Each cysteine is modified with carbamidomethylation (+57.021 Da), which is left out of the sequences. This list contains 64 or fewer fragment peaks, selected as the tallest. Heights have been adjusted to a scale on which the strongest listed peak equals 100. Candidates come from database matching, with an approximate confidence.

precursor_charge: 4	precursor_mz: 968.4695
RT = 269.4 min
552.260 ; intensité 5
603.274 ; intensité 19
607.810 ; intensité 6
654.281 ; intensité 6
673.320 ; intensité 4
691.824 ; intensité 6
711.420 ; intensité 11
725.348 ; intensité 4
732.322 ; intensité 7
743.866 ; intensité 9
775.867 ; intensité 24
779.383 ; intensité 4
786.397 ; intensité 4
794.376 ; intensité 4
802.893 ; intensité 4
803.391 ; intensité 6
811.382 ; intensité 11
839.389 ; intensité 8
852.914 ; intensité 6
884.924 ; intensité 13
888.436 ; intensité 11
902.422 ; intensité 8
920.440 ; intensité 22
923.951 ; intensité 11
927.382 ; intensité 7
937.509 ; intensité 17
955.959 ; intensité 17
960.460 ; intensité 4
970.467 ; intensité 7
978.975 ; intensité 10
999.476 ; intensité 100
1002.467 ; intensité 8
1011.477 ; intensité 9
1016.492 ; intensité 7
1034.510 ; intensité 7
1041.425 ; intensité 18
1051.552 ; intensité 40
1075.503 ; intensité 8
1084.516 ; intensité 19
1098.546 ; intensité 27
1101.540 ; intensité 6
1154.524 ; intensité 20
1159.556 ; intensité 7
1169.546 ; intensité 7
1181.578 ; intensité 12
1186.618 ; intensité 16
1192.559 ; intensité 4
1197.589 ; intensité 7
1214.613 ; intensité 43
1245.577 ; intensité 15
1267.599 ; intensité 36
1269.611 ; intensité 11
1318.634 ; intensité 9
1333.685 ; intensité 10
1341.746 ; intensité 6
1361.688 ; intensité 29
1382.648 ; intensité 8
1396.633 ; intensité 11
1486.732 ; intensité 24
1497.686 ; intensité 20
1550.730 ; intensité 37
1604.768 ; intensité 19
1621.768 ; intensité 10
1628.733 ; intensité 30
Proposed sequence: LVLDRNPENYFQDVEQAAFAPAHM[+15.9949]VPGIEPSEDR (confidence 0.99)
Chemical formula: C170H256N46O56S; Intensity explained: 75%; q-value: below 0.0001; Protein match: Peroxisomal catalase (Q9XZD5); Protein positions: 305-338; Taxon: Toxoplasma gondii; Precursor neutral mass: 3869.849 Da; Residues the ladder does not order: L1-N6, P7-E8, Q12-D13, E15-Q16, P21-A22, G27-I28, P30-R34
Assignments:
552.260 ; intensité 5 [internal PAHM[+15.9949]V]
603.274 ; intensité 19 [y5+]
607.810 ; intensité 6 [b10++]
654.281 ; intensité 6 [none]
673.320 ; intensité 4 [none]
691.824 ; intensité 6 [y12++]
711.420 ; intensité 11 [b6+]
725.348 ; intensité 4 [none]
732.322 ; intensité 7 [y6+]
743.866 ; intensité 9 [y14-CH4SO++]
775.867 ; intensité 24 [y14++]
779.383 ; intensité 4 [y15-CH4SO++]
786.397 ; intensité 4 [none]
794.376 ; intensité 4 [b13-NH3++]
802.893 ; intensité 4 [b13++]
803.391 ; intensité 6 [b13++ M+1]
811.382 ; intensité 11 [y15++]
839.389 ; intensité 8 [none]
852.914 ; intensité 6 [none]
884.924 ; intensité 13 [y16++]
888.436 ; intensité 11 [y17-CH4SO++]
902.422 ; intensité 8 [y8+]
920.440 ; intensité 22 [y17++]
923.951 ; intensité 11 [none]
927.382 ; intensité 7 [none]
937.509 ; intensité 17 [b8+]
955.959 ; intensité 17 [y18++]
960.460 ; intensité 4 [none]
970.467 ; intensité 7 [none]
978.975 ; intensité 10 [none]
999.476 ; intensité 100 [y9+]
1002.467 ; intensité 8 [none]
1011.477 ; intensité 9 [y19-NH3++]
1016.492 ; intensité 7 [b17++]
1034.510 ; intensité 7 [none]
1041.425 ; intensité 18 [none]
1051.552 ; intensité 40 [b9+]
1075.503 ; intensité 8 [y20-H2O++]
1084.516 ; intensité 19 [y20++]
1098.546 ; intensité 27 [y10+]
1101.540 ; intensité 6 [none]
1154.524 ; intensité 20 [none]
1159.556 ; intensité 7 [none]
1169.546 ; intensité 7 [none]
1181.578 ; intensité 12 [y11-CH4SO+]
1186.618 ; intensité 16 [a10+]
1192.559 ; intensité 4 [none]
1197.589 ; intensité 7 [b10-NH3+]
1214.613 ; intensité 43 [b10+]
1245.577 ; intensité 15 [y11+]
1267.599 ; intensité 36 [none]
1269.611 ; intensité 11 [none]
1318.634 ; intensité 9 [y12-CH4SO+]
1333.685 ; intensité 10 [a11+]
1341.746 ; intensité 6 [none]
1361.688 ; intensité 29 [b11+]
1382.648 ; intensité 8 [y12+]
1396.633 ; intensité 11 [none]
1486.732 ; intensité 24 [y14-CH4SO+]
1497.686 ; intensité 20 [none]
1550.730 ; intensité 37 [y14+]
1604.768 ; intensité 19 [b13+]
1621.768 ; intensité 10 [y15+]
1628.733 ; intensité 30 [y29-H2O++]

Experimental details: The study's record names Homo sapiens and Toxoplasma gondii RH. Recorded for this sample: strain: RH AP2XII-1 mAID / AP2XI-2 mAID; material: infected human foreskin fibroblast cells; genotype: AP2XII-1 and AP2XI-2 conditional double knockdown (auxin-inducible degron); treatment: indole-3-acetic acid (AP2 depletion); time: 48 h; medium: DMEM with 10% fetal bovine serum. Proteolytic enzyme: trypsin. Instrument of acquisition: Q Exactive HF.